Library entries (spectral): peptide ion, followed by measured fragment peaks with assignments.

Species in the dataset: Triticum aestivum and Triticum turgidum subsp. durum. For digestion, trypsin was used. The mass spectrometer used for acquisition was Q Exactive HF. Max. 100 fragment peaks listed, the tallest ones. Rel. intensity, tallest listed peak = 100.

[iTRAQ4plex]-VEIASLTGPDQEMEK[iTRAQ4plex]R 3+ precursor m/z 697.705
103.383 4
110.071 8
130.064 4
136.076 6
145.109 22 intact tag
159.091 26
175.118 12 y1
195.110 4
216.182 7 a1
224.161 8 y2++
227.213 24
228.182 5
231.214 43
233.220 63
239.148 4
244.176 6 b1
291.214 17
295.128 7
300.117 4
308.389 4
310.098 5
328.112 12
346.123 9
362.251 18
373.219 21 b2
433.289 13
447.312 6 y2
482.745 6 y6++
486.303 12 b3
493.811 5
514.196 7
557.337 16 b4
562.329 13
566.730 5
571.312 5
588.787 6 y8++
617.304 11 y9++
626.358 9 b5-H2O
633.370 12
644.377 6 b5
667.321 9
667.821 15 y10++
700.368 19
724.368 6 y11++
734.413 24
739.436 6 b6-H2O
803.901 7
863.437 12
1233.596 9 y9
1334.659 9 y10
1395.746 19
2091.082 100 parent
P(correct): 99%

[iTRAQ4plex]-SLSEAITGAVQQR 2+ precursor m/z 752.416
101.071 2 imm(Q)
110.071 1
120.080 2
136.075 1
145.109 8 intact tag
158.092 2 y1-NH3
163.120 1
175.119 8 y1
204.147 6 a1
214.131 1
226.118 2
227.213 14
231.214 26
232.141 14 b1
240.097 2
286.150 2 y2-NH3
288.120 1 internal SEA
303.144 2
315.213 1
317.231 2 a2
340.160 5
342.166 1
345.225 6 b2
354.180 1
380.152 1
396.195 2
397.189 1
404.261 1 a3
414.253 6
431.238 2 y3
432.257 5 b3
457.248 2
513.283 1
515.291 1
530.306 3 y4
533.303 3 a4
543.288 5 b4-H2O
561.299 17 b4
601.341 4 y5
614.325 1 b5-H2O
631.336 1
632.335 24 b5
641.327 1
658.361 15 y6
717.425 2 a6
742.387 3 y7-NH3
745.420 10 b6
759.409 32 y7
802.466 1
828.459 2 b7-H2O
846.471 2 b7
872.493 17 y8
921.579 3
922.571 1
943.530 29 y9
974.516 3
1055.563 2
1072.569 18 y10
1134.746 3
1159.606 33 y11
1162.738 2
1163.731 3
1272.692 19 y12
1341.719 4
1342.700 2
1359.719 49
1361.744 2
1462.885 2
1485.809 12
1503.822 100 parent
P(correct): 99%

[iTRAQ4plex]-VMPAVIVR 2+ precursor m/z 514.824
112.087 2 imm(R-NH3)
118.118 3
120.081 1
136.075 5
145.109 46 intact tag
158.092 4 y1-NH3
169.097 9
175.118 25 y1
185.165 2
198.058 2
198.087 4
201.166 1
213.159 3
216.183 15 a1
227.213 36
231.214 57
233.221 87
235.118 1
240.170 1
242.113 6
244.177 21 b1
257.160 5 y2-NH3
268.165 16 internal PAV
274.187 2 y2
280.176 1
281.197 2
283.187 1
287.203 1
291.214 14
300.076 1
300.136 4 internal MPA
308.171 3
327.717 1 y6++
353.253 4
355.196 2
367.231 1
370.244 3 y3-NH3
371.207 2
375.217 7 b2
379.208 3
381.248 9 internal PAVI
387.270 3 y3
399.205 6 internal MPAV
404.298 4
462.229 5
480.315 5 internal PAVIV
482.220 3
486.339 3 y4
498.277 5
501.350 16
512.291 3
526.275 2
527.280 4
543.304 9 b4
557.374 7 y5
558.223 2
560.224 8
575.309 2
580.230 1
611.353 2
614.380 2 a5
617.344 1
621.338 1
623.242 2
637.401 6 y6-NH3
642.373 14 b5
648.416 3
649.425 4
654.427 91 y6
673.306 2
708.263 1
719.460 1
720.464 3
754.199 1
755.460 4 b6
756.454 1
767.457 2
768.450 3
770.261 1
785.467 79 y7
805.272 2
819.333 1
821.344 2
867.288 2
880.557 3
883.347 1
883.521 8
884.534 97
1011.393 5
1028.636 100 parent
1085.411 1
1117.448 4
P(correct): 99%

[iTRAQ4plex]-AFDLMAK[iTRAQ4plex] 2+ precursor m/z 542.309
101.087 3
103.811 3
105.136 2
110.071 6
120.080 4 imm(F)
129.102 4
136.075 7
145.108 22 intact tag
159.091 3
175.118 7
188.150 12 a1
209.883 5
209.902 4
216.146 11 b1
227.213 25
231.213 59
233.220 71
291.213 20 y1
334.137 3
362.250 22 y2
443.217 4
461.314 5
478.239 30 b3
493.289 14 y3
494.299 2
591.322 10 b4
606.371 12 y4
681.139 4
721.400 6 y5
868.464 16 y6
939.504 29
1083.609 100 parent
P(correct): 99%